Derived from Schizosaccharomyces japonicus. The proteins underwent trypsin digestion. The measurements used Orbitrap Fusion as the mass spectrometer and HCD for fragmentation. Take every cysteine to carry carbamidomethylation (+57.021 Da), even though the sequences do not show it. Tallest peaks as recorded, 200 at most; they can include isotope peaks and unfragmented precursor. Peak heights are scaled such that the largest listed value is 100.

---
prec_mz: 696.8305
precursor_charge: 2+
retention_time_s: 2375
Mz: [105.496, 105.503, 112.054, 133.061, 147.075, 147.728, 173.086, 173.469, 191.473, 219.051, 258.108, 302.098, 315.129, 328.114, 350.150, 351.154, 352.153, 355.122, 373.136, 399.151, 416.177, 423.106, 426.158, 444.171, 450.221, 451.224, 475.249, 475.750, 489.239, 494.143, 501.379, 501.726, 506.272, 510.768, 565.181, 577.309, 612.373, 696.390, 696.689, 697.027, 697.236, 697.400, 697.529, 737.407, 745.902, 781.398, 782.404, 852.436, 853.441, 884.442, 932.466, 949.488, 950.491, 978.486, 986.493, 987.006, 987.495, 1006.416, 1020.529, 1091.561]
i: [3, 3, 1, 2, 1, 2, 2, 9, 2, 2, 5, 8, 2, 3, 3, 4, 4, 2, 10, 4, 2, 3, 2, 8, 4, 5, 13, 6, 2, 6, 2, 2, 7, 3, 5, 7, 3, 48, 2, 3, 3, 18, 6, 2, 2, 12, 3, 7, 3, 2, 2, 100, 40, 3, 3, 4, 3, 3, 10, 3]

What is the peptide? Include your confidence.
DGEAAPAGFAPSFR
ID confidence: 99%

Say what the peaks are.
y9 949.49
y9 isotope 950.49
y9++ 475.25
y7 781.40
y10 1020.53
b4 373.14
b3 302.10
b5 444.17
y4 506.27
y5 577.31
y8 852.44
y9++ isotope 475.75
internal GEA 258.11
y11 1091.56
y7 isotope 782.40
y8 isotope 853.44
y10++ 510.77
a5 416.18
y9-NH3 932.47
b4-H2O 355.12
b5-H2O 426.16

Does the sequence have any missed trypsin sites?
Missed cleavages: none.